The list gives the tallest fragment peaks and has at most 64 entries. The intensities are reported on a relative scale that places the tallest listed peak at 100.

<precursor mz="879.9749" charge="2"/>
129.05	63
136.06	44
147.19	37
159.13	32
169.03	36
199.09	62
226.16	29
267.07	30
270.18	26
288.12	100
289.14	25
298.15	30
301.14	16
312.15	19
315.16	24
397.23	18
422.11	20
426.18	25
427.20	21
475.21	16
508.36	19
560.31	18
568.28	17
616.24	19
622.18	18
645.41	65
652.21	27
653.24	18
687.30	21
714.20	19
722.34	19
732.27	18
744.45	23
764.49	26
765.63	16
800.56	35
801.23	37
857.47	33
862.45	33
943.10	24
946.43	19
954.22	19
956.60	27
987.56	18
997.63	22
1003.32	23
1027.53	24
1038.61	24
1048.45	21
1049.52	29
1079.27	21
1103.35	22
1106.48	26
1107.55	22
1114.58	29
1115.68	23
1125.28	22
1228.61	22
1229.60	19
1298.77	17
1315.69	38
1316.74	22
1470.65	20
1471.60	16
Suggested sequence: ESVQSNSAVLVHFTLK (near certain, 99%)
PTMs: none; Molecular formula: C78H127N21O25; Mass error: +2.3 ppm; Matched intensity: 44%; Bonds covered: 9 of 15; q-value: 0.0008; Specificity: one end was not made by the enzyme
Matched peaks:
| m/z | ion |
|---|---|
| 147.19 | y1+ |
| 508.36 | y4+ |
| 744.45 | y6+ |
| 857.47 | y7+ |
| 956.60 | y8+ |
| 1027.53 | y9+ |
| 1228.61 | y11+ |
| 1315.69 | y12+ |
| 722.34 | y13++ |
| 732.27 | b7+ |
| 129.05 | y1-H2O+ |
| 1298.77 | y12-NH3+ |
| 199.09 | b2-H2O+ |
| 298.15 | b3-H2O+ |
| 426.18 | b4-H2O+ |
| 714.20 | b7-H2O+ |
| 997.63 | b10-H2O+ |
| 288.12 | a3+ |
| 987.56 | a10+ |
| 645.41 | y5+ or b6+ |
| 1114.58 | b11+ or y10+ |
| 1229.60 | y11+ iso1 |
| 1316.74 | y12+ iso1 |

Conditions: Protein cleavage by trypsin. Tandem mass spectra were obtained on Orbitrap Fusion by means of HCD fragmentation. Expect fragment mass errors of up to 0.5 m/z.